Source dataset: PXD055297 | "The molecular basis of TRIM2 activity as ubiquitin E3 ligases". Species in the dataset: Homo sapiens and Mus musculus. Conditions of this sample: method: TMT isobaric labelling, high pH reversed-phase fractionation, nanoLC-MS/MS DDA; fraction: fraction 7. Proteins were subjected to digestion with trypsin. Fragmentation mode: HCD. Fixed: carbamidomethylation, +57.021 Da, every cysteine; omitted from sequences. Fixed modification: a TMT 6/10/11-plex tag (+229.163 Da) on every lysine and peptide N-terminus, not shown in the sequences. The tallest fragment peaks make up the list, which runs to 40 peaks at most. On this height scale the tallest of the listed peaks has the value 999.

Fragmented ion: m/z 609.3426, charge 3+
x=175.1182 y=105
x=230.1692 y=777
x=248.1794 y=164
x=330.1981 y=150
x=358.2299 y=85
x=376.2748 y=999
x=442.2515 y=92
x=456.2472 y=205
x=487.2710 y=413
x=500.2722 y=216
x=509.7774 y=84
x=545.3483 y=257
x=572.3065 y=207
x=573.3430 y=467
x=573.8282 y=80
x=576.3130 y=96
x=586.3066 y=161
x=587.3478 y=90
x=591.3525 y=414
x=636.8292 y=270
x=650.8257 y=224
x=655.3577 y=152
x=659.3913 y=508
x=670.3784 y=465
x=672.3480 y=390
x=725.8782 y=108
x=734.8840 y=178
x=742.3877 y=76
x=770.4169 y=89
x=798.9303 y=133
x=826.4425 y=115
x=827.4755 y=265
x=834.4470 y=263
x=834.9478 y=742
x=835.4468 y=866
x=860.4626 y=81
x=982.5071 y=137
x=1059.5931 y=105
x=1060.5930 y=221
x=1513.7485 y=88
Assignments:
- y1 +K, 376.2748
- y4 +PGE, 659.3913
- y4++, 330.1981
- y6 +PA, 827.4755
- y11++, 670.3784
- y13++ +AE, 770.4169
- b2 +GA, 358.2299
- b3 +E, 487.2710
- b5 +PA, 655.3577
- b6 +S, 742.3877
- b8++ +TR, 500.2722
- b13++, 725.8782
- b8-NH3, 982.5071
- intact tag, 230.1692
Peptide: GAEPASTRPAPGEK, high, 99%
Modifications: only the fixed ones | Calculated mass: 1825.0100 Da | Mass error: -2.2 ppm | Backbone bonds with an ion: 8 of 13 | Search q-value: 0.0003 | From protein: Zinc finger and SCAN domain-containing protein 21 (Zscan21, Q07231) | Residues: 344-357 | Taxon: Mus musculus | Observed mass: 1825.006 Da